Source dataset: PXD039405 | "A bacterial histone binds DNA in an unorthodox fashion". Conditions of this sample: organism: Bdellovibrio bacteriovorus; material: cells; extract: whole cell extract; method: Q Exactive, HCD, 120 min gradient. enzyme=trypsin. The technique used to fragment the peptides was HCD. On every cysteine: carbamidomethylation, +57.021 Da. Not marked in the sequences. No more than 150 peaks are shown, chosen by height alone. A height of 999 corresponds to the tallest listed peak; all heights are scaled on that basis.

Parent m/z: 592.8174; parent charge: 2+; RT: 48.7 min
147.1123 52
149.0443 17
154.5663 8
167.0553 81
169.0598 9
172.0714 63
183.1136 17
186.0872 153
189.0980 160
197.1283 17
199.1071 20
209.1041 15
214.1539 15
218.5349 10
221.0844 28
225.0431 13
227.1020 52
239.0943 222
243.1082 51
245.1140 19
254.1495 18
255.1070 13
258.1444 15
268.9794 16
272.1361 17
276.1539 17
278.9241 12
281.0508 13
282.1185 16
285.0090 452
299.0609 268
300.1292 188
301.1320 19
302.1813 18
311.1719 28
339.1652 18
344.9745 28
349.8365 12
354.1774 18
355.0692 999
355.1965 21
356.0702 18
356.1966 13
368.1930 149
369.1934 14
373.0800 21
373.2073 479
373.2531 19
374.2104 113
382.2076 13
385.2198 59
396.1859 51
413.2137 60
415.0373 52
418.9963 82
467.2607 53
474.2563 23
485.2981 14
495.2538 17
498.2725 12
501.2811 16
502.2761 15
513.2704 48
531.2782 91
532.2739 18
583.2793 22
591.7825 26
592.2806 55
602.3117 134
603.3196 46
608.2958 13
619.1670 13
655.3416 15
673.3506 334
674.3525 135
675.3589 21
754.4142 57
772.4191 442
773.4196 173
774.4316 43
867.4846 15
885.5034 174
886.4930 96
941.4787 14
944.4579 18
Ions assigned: 147.1123 y1 | 276.1539 y2 | 373.2073 y3 | 474.2563 y4 | 531.2782 y5 | 602.3117 y6 | 673.3506 y7 | 772.4191 y8 | 885.5034 y9 | 172.0714 b3 | 300.1292 b4 | 413.2137 b5 | 258.1444 y2-H2O | 355.1965 y3-H2O | 513.2704 y5-H2O | 655.3416 y7-H2O | 754.4142 y8-H2O | 867.4846 y9-H2O | 282.1185 b4-H2O | 396.1859 b5-NH3 | 495.2538 b6-NH3 | 272.1361 a4 | 385.2198 a5 | 243.1082 internal-GGQ | 301.1320 b4 13C | 374.2104 y3 13C | 603.3196 y6 13C | 674.3525 y7 13C | 675.3589 y7 13C2 | 773.4196 y8 13C
Top hit: GGGQIVAAGTPEK
Match confidence: 0.99
Mods: none | Formula: C50H85N15O18 | Mass error: +0.5 ppm | Share of listed intensity explained: 45% | Bonds covered: 10 of 12 | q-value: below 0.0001 | Observed mass: 1183.620 Da | Residues whose order the peaks leave open: none